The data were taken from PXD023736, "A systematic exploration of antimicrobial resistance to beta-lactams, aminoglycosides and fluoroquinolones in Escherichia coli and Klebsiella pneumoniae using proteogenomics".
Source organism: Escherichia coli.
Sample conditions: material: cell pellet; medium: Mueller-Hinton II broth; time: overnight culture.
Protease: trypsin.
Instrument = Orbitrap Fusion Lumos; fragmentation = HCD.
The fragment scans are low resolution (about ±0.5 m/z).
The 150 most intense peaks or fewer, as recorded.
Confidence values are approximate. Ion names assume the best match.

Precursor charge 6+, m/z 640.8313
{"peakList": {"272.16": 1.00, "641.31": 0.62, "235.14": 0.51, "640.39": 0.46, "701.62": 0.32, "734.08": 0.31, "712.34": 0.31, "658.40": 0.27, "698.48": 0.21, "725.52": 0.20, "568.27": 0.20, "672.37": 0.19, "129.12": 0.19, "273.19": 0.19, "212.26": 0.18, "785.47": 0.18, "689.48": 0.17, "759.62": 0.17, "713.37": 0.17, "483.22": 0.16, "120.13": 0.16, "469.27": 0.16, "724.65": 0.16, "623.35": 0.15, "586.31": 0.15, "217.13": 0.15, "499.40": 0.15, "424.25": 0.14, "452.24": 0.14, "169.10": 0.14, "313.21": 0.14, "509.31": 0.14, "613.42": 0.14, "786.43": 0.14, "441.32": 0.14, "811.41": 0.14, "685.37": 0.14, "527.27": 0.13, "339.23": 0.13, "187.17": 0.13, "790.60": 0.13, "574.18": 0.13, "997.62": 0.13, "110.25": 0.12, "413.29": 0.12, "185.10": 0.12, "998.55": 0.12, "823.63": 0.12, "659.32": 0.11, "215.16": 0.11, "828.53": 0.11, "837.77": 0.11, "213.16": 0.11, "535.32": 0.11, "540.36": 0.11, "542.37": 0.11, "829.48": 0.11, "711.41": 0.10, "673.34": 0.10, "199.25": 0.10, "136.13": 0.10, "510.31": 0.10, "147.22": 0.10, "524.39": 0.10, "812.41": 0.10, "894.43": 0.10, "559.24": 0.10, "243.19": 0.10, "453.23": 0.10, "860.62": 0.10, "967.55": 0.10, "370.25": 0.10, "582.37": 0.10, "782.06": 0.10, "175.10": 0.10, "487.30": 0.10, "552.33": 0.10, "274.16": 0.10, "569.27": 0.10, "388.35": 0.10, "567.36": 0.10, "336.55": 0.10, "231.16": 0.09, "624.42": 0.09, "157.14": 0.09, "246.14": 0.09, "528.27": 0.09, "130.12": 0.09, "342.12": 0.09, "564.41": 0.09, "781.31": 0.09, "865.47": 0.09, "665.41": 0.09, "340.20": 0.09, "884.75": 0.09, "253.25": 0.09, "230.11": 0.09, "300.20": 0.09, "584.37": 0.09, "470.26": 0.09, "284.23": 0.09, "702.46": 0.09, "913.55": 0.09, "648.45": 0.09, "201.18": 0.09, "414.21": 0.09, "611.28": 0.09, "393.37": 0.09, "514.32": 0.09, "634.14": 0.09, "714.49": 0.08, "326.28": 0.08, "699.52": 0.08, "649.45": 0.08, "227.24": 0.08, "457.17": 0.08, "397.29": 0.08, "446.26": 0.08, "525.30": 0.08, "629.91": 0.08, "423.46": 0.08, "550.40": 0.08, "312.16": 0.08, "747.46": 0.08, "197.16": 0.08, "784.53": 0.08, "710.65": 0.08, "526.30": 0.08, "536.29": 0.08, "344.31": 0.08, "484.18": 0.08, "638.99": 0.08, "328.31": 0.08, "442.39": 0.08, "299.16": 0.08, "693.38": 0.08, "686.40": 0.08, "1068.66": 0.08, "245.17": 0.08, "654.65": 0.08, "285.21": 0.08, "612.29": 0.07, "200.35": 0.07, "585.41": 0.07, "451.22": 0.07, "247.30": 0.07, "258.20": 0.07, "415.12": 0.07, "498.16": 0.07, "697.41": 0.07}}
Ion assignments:
120.13,immonium F
147.22,y1
235.14,b2
299.16,y3-H2O
388.35,y4
483.22,b4
535.32,y5
582.37,b5
672.37,y6
673.34,y6 13C
693.38,b6-H2O
734.08,b13++
785.47,y7
Proposed sequence: HPTFVEGDIRNEALMTEILHDHAIDTVIHFAGLK
Conf.: high
Calculated monoisotopic mass: 3838.9465 Da; Mass error: -0.6 ppm; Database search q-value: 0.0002; Species: Escherichia coli; Neutral mass: 3838.944 Da